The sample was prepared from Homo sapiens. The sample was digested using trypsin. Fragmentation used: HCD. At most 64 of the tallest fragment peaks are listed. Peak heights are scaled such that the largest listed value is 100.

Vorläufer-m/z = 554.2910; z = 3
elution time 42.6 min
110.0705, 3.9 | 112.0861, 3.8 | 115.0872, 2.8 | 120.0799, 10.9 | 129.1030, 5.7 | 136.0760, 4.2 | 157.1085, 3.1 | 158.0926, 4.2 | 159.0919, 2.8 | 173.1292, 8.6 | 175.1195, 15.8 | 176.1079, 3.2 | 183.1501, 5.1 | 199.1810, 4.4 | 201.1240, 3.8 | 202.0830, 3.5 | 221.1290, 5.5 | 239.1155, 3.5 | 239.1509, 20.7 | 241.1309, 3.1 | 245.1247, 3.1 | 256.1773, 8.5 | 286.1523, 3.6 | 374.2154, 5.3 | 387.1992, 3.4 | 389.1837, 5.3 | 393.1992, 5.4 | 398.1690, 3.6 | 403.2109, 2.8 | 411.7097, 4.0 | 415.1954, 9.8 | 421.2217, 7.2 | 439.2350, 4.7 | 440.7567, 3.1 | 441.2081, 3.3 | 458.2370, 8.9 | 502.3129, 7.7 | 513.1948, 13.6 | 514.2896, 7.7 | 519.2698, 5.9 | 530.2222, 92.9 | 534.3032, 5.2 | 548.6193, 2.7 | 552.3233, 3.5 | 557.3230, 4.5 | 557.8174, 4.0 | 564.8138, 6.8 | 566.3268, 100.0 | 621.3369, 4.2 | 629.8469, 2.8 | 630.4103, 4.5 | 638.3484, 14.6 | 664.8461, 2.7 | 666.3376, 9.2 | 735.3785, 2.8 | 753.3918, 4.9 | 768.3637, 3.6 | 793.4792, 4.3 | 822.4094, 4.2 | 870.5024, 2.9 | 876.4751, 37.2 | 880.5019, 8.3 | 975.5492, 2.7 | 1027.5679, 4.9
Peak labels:
175.1195	y1 +R
519.2698	y4 +WAS
666.3376	y5 +F
876.4751	y7 +PI
566.3268	y9²⁺ +VR
286.1523	b2 +RE
415.1954	b3 +E
530.2222	b4 +D
393.1992	b6²⁺ +VR
664.8461	b10²⁺
157.1085	y1-H2O
158.0926	y1-NH3
245.1247	y2-NH3
557.3230	y9-H2O²⁺
557.8174	y9-NH3²⁺
398.1690	b3-NH3
513.1948	b4-NH3
768.3637	b6-NH3
387.1992	a3
548.6193	parent-NH3³⁺
256.1773	internal-VR
112.0861	immonium R-NH3
120.0799	immonium F
159.0919	immonium W
Sequences that fit:
1) REEDVRPIFWASR	99%
Matched intensity: 62%
Bonds covered: 8 of 12
Protein: Methylenetetrahydrofolate reductase (NADPH) (MTHFR, P42898)
Position in protein: 358-370
Observed mass: 1659.851 Da
Residues whose order the peaks leave open: R1-E2, V5-R6, P7-I8, A11-S12
Probable co-eluting peptide: HTVTLSNSVFTFSYKKAQR (4+, m/z 554.30): b2 239.1155, y3 374.2154, b4 439.2350, y4 502.3129, y5 630.4103, b7 753.3918, y7 880.5019, y8 1027.5679